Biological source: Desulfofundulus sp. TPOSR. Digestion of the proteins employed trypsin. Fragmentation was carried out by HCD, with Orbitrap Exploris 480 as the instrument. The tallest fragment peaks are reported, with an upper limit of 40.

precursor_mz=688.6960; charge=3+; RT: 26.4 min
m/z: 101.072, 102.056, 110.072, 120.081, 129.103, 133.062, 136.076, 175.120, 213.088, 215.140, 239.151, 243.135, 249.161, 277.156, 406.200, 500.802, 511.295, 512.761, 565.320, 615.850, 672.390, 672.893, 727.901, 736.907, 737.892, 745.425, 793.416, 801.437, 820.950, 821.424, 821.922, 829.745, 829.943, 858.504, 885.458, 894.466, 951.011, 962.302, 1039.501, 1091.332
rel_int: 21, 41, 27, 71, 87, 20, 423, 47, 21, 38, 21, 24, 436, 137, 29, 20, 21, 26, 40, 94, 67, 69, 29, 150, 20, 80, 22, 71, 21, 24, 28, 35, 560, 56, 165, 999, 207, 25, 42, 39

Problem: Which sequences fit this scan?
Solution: YLEGEELTEEEIKRGIR 0.99

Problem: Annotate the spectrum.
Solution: [(102.056, "immonium E"), (136.076, "immonium Y"), (175.120, "y_1"), (215.140, "LT internal"), (243.135, "LE internal"), (249.161, "a_2"), (277.156, "b_2"), (406.200, "b_3"), (500.802, "y_8^2+"), (565.320, "y_9^2+"), (615.850, "y_10^2+"), (672.390, "y_11^2+"), (672.893, "y_11^2+ M+1"), (727.901, "y_12-H2O^2+"), (736.907, "y_12^2+"), (801.437, "y_13^2+"), (820.950, "y_14-H2O^2+"), (821.424, "y_14-NH3^2+"), (821.922, "y_14-NH3^2+ M+1"), (829.943, "y_14^2+"), (885.458, "y_15-H2O^2+"), (894.466, "y_15^2+"), (951.011, "y_16^2+")]

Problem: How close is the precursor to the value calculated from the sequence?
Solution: The expected m/z is 688.6918, making the error +6.1 ppm.